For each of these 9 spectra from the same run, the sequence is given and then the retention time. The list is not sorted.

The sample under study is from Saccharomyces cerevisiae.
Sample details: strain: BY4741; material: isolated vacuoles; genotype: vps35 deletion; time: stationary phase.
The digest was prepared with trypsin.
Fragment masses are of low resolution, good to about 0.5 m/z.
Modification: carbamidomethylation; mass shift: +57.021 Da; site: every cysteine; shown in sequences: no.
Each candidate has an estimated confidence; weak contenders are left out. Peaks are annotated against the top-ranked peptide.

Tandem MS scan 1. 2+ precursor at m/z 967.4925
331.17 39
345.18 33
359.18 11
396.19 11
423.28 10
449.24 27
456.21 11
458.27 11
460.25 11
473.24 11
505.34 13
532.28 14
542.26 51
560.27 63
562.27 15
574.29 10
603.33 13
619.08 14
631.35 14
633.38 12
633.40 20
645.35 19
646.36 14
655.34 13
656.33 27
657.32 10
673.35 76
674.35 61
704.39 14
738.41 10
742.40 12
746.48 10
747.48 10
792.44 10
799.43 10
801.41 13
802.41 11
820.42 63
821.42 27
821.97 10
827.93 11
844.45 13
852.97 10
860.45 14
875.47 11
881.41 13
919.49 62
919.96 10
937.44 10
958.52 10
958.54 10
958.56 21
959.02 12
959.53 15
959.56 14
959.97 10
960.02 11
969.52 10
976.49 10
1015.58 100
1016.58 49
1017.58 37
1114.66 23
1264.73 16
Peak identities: 505.34 = y5; 633.40 = y6 +Q; 746.48 = y7 +I; 1015.58 = y10 +GPD; 1114.66 = y11 +V; 631.35 = y12²⁺ +F; 331.17 = b3 +SQD; 560.27 = b5 +TQ; 673.35 = b6 +I; 820.42 = b7 +F; 919.49 = b8 +V; 976.49 = b9 +G; 844.45 = y8-NH3; 542.26 = b5-H2O; 655.34 = b6-H2O; 656.33 = b6-NH3; 532.28 = a5; 645.35 = a6; 792.44 = a7; 657.32 = b6-NH3 isotope; 821.42 = b7 isotope; 1016.58 = y10 isotope
Interpretation: SQDTQIFVGPDIQSTIGK (confidence 0.99)
Eluted at 18.9 min

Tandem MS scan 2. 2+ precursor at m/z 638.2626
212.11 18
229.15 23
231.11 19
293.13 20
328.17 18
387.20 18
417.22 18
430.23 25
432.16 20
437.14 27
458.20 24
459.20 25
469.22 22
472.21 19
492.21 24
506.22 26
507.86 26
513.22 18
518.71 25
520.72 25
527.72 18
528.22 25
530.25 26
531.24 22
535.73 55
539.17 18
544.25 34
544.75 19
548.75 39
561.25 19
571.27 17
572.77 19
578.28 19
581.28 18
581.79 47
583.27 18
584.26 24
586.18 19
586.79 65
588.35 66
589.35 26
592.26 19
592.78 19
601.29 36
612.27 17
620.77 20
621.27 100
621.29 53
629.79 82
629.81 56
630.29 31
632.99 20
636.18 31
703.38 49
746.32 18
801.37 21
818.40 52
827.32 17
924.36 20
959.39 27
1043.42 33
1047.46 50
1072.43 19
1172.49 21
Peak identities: 588.35 = y5; 703.38 = y6 +D; 818.40 = y7 +D; 1047.46 = y9 +ND; 581.28 = y10²⁺ +N; 229.15 = b2 +NN; 458.20 = b4 +ND; 959.39 = b8; 544.25 = b9²⁺ +Q; 571.27 = y5-NH3; 801.37 = y7-NH3; 212.11 = b2-NH3; 430.23 = a4; 1172.49 = a10; 589.35 = y5 isotope
Interpretation: NNNDDDDRQIG (confidence 0.99)
Eluted at 6.6 min

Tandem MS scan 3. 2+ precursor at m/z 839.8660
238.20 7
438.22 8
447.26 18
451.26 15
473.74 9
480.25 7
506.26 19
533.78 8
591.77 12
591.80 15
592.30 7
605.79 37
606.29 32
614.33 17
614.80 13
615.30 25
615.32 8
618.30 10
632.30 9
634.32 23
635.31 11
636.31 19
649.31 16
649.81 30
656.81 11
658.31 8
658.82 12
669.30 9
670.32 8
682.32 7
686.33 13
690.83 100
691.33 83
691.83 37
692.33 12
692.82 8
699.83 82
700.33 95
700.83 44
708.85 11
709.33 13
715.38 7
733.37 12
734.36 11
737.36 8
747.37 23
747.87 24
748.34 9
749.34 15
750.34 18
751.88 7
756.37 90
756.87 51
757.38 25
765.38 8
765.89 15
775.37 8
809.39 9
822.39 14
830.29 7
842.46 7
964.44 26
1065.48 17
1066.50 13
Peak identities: 451.26 = y4; 614.33 = y5 +Y; 715.38 = y6 +T; 506.26 = b4; 634.32 = b5 +Q; 749.34 = b6 +D; 964.44 = b8 +SQ; 1065.48 = b9 +T; 658.31 = b11²⁺ +YS; 606.29 = a5; 635.31 = b5 isotope; 1066.50 = b9 isotope
Interpretation: KDDFQDSQTYSTIM (confidence 0.99)
Eluted at 15.7 min

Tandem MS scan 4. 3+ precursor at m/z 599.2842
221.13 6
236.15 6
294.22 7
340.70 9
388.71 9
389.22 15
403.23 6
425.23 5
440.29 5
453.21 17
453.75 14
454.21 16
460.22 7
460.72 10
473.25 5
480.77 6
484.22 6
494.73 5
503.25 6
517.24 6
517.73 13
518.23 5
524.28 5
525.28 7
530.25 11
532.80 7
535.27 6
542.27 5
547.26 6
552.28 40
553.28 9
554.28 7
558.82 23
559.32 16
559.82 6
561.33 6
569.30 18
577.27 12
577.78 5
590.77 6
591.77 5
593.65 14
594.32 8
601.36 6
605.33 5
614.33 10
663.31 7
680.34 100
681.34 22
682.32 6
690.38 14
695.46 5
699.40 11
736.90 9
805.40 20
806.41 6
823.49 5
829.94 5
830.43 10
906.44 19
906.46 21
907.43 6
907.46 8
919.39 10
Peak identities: 561.33 = y4; 690.38 = y5 +E; 805.40 = y6 +D; 403.23 = y6²⁺; 906.46 = y7 +T; 453.75 = y7²⁺; 558.82 = y9²⁺ +PI; 736.90 = y12²⁺ +EVQ; 829.94 = y14²⁺ +GE; 453.21 = b4; 552.28 = b5 +V; 680.34 = b6 +Q; 389.22 = b7²⁺ +P; 425.23 = a4; 524.28 = a5; 340.70 = b6²⁺ or y8³⁺; 593.65 = p-H2O³⁺; 553.28 = b5 isotope; 681.34 = b6 isotope; 806.41 = y6 isotope; 907.43 = y7 isotope
Interpretation: HGEEVQPITDEEREK (confidence 0.99)
Eluted at 8.2 min

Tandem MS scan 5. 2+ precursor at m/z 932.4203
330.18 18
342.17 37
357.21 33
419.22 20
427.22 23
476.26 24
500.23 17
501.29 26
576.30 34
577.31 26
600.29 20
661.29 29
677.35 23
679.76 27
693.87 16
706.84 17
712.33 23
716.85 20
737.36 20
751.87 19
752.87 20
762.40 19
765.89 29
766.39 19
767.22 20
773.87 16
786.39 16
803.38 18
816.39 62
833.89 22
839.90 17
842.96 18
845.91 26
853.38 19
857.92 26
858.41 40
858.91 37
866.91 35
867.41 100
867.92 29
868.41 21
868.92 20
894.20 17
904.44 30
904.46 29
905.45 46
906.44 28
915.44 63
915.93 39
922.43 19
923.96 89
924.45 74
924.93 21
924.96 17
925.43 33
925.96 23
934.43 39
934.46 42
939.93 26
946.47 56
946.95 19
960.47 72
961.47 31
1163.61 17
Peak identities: 576.30 = y5; 762.40 = y7 +DA; 960.47 = y9 +PT; 342.17 = b3 +DPE; 677.35 = b6 +PTH; 904.44 = b8 +NI; 816.39 = b15²⁺; 866.91 = b16²⁺ +T; 330.18 = y3-NH3; 961.47 = y9 isotope
Interpretation: DPEPTHNIPTDADNNTL (confidence 0.99)
Eluted at 13.3 min

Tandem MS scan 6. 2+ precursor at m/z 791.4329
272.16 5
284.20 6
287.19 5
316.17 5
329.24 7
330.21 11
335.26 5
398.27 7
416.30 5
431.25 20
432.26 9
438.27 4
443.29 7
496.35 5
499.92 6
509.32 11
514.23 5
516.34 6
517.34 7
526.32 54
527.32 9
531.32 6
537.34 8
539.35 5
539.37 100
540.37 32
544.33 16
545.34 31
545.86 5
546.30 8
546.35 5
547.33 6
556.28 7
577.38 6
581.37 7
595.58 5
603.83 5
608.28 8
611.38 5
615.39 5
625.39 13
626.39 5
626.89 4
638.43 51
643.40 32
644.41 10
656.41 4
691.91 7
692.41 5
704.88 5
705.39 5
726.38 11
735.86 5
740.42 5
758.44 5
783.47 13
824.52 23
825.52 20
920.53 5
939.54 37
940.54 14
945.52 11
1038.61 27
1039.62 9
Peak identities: 272.16 = y2 +PR; 329.24 = y3 +G; 539.37 = y5 +PI; 638.43 = y6 +V; 824.52 = y7 +W; 939.54 = y8 +D; 1038.61 = y9 +V; 626.89 = y11²⁺ +TL; 330.21 = b3 +SLE; 431.25 = b4 +T; 544.33 = b5 +L; 643.40 = b6 +V; 758.44 = b7 +D; 526.32 = b5-H2O; 625.39 = b6-H2O; 740.42 = b7-H2O; 516.34 = a5; 615.39 = a6; 527.32 = b5-H2O isotope; 540.37 = y5 isotope; 644.41 = b6 isotope; 940.54 = y8 isotope; 1039.62 = y9 isotope
Interpretation: SLETLVDWVPIGPR (confidence 0.99)
Eluted at 25.5 min

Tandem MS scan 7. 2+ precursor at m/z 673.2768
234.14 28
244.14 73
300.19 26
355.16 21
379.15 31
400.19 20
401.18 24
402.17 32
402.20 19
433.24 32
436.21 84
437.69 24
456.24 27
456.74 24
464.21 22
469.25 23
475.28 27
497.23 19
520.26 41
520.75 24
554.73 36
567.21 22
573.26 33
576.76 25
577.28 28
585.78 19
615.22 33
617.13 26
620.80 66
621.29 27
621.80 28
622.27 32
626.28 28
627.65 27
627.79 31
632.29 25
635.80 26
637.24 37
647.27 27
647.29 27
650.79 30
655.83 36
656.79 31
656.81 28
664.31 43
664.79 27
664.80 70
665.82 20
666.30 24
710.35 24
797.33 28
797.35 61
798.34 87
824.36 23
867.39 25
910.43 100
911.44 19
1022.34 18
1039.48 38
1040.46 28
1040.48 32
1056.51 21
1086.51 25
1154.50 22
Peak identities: 436.21 = y4; 567.21 = b5; 797.35 = b7 +DD; 910.43 = b8 +I; 1039.48 = b9 +E; 520.26 = b9²⁺; 577.28 = b10²⁺ +N; 620.80 = b11²⁺ +S; 647.27 = y6-NH3; 911.44 = b8 isotope; 1040.46 = b9 isotope
Interpretation: HISNDDDIENSS (confidence 0.99)
Eluted at 7.7 min

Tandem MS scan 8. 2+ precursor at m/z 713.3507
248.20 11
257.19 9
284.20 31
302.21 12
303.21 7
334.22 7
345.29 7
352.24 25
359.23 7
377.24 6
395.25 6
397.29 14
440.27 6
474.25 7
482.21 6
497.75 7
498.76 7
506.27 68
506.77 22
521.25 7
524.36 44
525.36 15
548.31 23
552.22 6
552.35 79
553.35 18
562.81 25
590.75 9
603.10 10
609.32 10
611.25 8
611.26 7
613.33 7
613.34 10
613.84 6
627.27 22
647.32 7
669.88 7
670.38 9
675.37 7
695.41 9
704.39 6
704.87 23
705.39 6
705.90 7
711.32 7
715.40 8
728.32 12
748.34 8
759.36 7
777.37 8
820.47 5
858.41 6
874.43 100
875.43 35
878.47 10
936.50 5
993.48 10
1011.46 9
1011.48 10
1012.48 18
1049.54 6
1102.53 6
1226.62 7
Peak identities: 248.20 = y2 +TK; 377.24 = y3 +E; 548.31 = y5 +GN; 777.37 = y7 +ND; 874.43 = y8 +P; 1011.48 = y9 +H; 506.27 = y9²⁺; 562.81 = y10²⁺ +I; 613.34 = y11²⁺ +T; 669.88 = y12²⁺ +I; 302.21 = b3 +SIT; 552.35 = b5 +IH; 878.47 = b8 +PND; 1049.54 = b10 +GN; 359.23 = y3-H2O; 474.25 = y4-NH3; 759.36 = y7-H2O; 993.48 = y9-H2O; 284.20 = b3-H2O; 397.29 = b4-H2O; 524.36 = a5; 704.39 = p-H2O²⁺; 553.35 = b5 isotope; 875.43 = y8 isotope
Interpretation: SITIHPNDGNETK (confidence 0.99)
Eluted at 8.6 min

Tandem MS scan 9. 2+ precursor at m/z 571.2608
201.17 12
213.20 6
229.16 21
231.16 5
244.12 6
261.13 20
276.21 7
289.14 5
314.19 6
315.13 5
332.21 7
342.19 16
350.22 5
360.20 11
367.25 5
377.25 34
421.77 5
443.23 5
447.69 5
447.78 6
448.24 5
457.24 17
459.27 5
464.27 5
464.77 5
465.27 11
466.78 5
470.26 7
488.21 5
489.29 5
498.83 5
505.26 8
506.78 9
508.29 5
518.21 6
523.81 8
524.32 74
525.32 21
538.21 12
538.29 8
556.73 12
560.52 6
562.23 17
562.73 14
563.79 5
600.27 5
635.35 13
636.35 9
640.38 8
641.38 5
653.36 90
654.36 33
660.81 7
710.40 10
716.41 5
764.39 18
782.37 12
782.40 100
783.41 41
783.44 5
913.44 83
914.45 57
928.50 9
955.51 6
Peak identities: 276.21 = y2 +TR; 377.25 = y3 +T; 524.32 = y4 +F; 653.36 = y5 +E; 782.40 = y6 +E; 913.44 = y7 +M; 457.24 = y7²⁺; 506.78 = y8²⁺ +V; 229.16 = b2 +EV; 360.20 = b3 +M; 635.35 = y5-H2O; 764.39 = y6-H2O; 342.19 = b3-H2O; 600.27 = b5-H2O; 201.17 = a2; 332.21 = a3; 562.23 = p-H2O²⁺; 525.32 = y4 isotope; 654.36 = y5 isotope; 783.41 = y6 isotope; 914.45 = y7 isotope
Interpretation: EVMEEFTTR (confidence 0.99)
Eluted at 13.4 min